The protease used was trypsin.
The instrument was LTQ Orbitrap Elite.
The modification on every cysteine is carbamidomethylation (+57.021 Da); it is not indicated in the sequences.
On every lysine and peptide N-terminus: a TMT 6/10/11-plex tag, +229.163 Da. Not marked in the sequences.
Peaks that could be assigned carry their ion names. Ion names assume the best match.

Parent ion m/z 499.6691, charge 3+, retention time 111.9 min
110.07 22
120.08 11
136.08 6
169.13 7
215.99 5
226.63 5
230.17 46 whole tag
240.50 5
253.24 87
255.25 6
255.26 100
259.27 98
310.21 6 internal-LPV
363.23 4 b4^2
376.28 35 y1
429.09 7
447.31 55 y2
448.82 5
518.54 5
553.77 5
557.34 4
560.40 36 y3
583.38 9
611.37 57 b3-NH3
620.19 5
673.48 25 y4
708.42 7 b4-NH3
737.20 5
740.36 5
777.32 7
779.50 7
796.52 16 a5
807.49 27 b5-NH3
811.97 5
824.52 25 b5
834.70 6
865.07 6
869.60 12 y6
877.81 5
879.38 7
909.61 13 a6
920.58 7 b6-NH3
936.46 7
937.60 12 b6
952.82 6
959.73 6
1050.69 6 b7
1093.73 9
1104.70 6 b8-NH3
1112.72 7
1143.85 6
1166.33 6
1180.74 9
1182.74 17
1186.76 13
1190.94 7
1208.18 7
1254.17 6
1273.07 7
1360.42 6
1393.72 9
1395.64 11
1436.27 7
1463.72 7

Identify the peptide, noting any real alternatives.
ERLPVILAK [near certain, 98%]

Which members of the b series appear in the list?
b4, b5, b6 and b7.